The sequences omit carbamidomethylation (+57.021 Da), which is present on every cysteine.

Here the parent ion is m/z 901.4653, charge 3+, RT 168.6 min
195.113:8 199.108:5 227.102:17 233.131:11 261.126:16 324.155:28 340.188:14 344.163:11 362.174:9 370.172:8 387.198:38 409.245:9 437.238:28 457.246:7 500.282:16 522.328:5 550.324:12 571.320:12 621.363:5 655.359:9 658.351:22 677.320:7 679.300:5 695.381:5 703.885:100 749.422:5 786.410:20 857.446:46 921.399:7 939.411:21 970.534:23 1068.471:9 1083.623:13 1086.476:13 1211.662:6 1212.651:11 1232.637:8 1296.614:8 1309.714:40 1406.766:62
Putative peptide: M[Oxidation]LTLSDFDFPLPPELIAQSALPDR [secure]
Mass error: +2.5 ppm | Explained intensity: 94% | Protein: S-adenosylmethionine:tRNA ribosyltransferase-isomerase (queA, Q1LJ60) | Protein's organism: Cupriavidus metallidurans | Precursor neutral mass: 2701.374 Da | Order not fixed by the main ion series: M1-L2, L4-D6, F7-D8, P10-L11, P22-R24
Ions assigned:
195.113 8 PP internal
199.108 5 PE-CO internal
227.102 17 PE internal
233.131 11 a2
261.126 16 b2
324.155 28 PPE internal
340.188 14 PEL internal
344.163 11 b3-H2O
362.174 9 b3
370.172 8 y3-NH3
387.198 38 y3
409.245 9 unknown
437.238 28 LPPE internal
457.246 7 b4-H2O
500.282 16 y4
522.328 5 unknown
550.324 12 PPELI internal
571.320 12 y5
621.363 5 PPELIA internal
655.359 9 y12^2+
658.351 22 y6
677.320 7 b6
679.300 5 unknown
695.381 5 unknown
703.885 100 y13^2+
749.422 5 unknown
786.410 20 y7
857.446 46 y8
921.399 7 b8-H2O
939.411 21 b8
970.534 23 y9
1068.471 9 b9-H2O
1083.623 13 y10
1086.476 13 b9
1211.662 6 unknown
1212.651 11 y11
1232.637 8 unknown
1296.614 8 b11
1309.714 40 y12
1406.766 62 y13

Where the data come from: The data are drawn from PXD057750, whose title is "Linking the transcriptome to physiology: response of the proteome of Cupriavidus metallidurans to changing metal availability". This sample is of Cupriavidus metallidurans CH34 origin. Recorded for this sample: medium: Tris-buffered mineral salt medium with sodium gluconate. The digest was prepared with trypsin. For these measurements the instrument was Orbitrap Exploris 480 and fragmentation was done by HCD.